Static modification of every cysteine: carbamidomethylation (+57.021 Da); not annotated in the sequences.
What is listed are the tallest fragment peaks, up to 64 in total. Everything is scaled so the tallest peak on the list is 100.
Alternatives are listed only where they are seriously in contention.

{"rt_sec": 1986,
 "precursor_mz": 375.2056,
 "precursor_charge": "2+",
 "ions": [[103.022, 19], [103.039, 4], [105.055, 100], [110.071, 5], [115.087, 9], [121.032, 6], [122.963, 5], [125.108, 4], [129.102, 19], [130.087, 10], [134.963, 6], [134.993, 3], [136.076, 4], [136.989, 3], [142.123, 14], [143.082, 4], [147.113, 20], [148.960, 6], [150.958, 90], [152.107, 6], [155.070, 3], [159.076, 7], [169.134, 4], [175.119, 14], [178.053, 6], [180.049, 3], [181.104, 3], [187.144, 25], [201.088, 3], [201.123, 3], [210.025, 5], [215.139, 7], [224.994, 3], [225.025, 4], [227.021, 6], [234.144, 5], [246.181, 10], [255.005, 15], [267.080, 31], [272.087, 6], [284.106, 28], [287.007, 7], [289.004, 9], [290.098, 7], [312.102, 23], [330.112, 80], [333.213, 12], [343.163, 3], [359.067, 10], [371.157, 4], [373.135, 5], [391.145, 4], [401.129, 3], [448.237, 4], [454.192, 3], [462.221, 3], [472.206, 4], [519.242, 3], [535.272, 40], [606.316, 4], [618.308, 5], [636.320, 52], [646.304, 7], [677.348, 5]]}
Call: LTSDSVK - 0.99
Molecular formula: C31H56N8O13; Theoretical neutral mass: 748.3967 Da; Share of listed intensity explained: 27%; From protein: Pyruvate carboxylase, mitochondrial (PC, P11498); Location: 291-297; Residues whose order the peaks leave open: none
Peak assignments: y1-H2O 129.102; y1-NH3 130.087; y1 147.113; a2 187.144; b2 215.139; y2 246.181; int. SDS-H2O 272.087; int. SDS 290.098; y3 333.213; int. TSDS 391.145; y4 448.237; y5 535.272; y6-H2O 618.308; y6 636.320

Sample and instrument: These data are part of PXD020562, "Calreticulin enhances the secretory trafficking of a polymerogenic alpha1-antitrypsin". Species: Homo sapiens. Digested with trypsin. Note that fragmentation was by HCD.